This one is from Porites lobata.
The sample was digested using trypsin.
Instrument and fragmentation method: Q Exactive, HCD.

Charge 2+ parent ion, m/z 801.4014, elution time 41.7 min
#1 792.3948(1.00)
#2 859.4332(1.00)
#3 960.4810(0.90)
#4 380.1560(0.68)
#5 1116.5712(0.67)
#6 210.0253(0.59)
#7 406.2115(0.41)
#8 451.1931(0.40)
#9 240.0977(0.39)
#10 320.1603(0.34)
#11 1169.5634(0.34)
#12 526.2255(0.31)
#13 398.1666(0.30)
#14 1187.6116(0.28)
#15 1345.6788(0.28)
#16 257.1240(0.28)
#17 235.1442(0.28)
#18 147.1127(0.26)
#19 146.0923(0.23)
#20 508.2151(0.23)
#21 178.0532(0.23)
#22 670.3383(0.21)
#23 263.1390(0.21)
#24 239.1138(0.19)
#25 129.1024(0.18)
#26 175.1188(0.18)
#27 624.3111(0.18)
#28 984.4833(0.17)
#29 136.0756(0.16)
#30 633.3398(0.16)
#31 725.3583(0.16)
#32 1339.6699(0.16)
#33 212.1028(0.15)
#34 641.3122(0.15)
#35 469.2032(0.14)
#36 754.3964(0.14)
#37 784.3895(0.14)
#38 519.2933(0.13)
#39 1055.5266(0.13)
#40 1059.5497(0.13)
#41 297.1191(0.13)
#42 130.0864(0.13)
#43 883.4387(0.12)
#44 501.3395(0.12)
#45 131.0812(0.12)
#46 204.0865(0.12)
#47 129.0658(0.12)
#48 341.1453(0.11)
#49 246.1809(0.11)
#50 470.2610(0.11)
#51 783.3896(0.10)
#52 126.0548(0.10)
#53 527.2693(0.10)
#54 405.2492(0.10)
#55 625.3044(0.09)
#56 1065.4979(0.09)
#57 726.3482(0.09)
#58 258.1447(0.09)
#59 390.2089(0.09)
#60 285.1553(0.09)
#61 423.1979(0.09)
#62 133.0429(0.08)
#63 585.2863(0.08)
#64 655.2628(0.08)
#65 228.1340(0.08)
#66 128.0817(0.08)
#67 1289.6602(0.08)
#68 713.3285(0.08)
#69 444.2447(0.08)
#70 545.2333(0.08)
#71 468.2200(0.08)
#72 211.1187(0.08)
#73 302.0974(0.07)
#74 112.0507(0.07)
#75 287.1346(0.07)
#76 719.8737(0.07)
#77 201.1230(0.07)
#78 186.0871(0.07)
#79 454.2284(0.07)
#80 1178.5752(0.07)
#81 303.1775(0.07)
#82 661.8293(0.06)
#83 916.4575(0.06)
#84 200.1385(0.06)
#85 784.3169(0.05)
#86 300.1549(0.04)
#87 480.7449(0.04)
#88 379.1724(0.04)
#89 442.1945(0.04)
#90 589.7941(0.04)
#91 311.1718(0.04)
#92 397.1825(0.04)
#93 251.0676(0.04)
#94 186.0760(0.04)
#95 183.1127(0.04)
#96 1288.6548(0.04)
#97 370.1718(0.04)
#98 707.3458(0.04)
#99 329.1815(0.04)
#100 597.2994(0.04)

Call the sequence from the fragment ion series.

The precursor is at m/z 801.4014, its charge is 2+, and its neutral mass is 1600.788 Da.

For the y series, read from the C-terminus and start from water plus a proton (19.018):
y1 175.1188: +156.1010 = R
y? 303.1775: +128.0587 = a gap consistent with Q, or A + G
y? 390.2089: +87.0314 = S
y? 527.2693: +137.0604 = H
y? 641.3122: +114.0429 = N
y? 754.3964: +113.0842 = L/I
y? 883.4387: +129.0423 = E
y? 984.4833: +101.0446 = T
y? 1055.5266: +71.0433 = A
y? 1169.5634: +114.0368 = N
y? 1339.6699: +170.1065 = a gap consistent with A + V, or G + L/I
The whole peptide (MH+) lies 262.13 above the last y ion, matching a gap consistent with V + Y

The b series is read from the N-terminus and starts from a proton (1.007):
b2 263.1390: +262.1317 = a gap consistent with V + Y
b3 320.1603: +57.0213 = G

Across the two ladders, b 320.1603 to the complement of y 1169.5634: 113.08 = L/I

These steps get as far as {262.1317}GLNATELNHS{128.0587}R, leaving the gaps open. Read L as L or I.

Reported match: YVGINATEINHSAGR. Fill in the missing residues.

Gap 262.1317 -> YV (262.132)
Gap 128.0587 -> AG (128.059)
Whole peptide: calculated 1600.796 Da, measured 1600.788.

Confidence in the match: high, 90%
Peaks accounted for:
  792.3948 precursor-H2O^2
  320.1603 b3
  1169.5634 y11
  235.1442 a2
  670.3383 y13^2
  263.1390 b2
  175.1188 y1
  984.4833 y9
  136.0756 imm(Y)
  1339.6699 y13
  641.3122 y6
  754.3964 y7
  1055.5266 y10
  883.4387 y8
  527.2693 y5
  390.2089 y4
  285.1553 internal GIN
  585.2863 y11^2
  287.1346 internal NAT
  719.8737 y14^2
  303.1775 y3
  661.8293 y13-NH3^2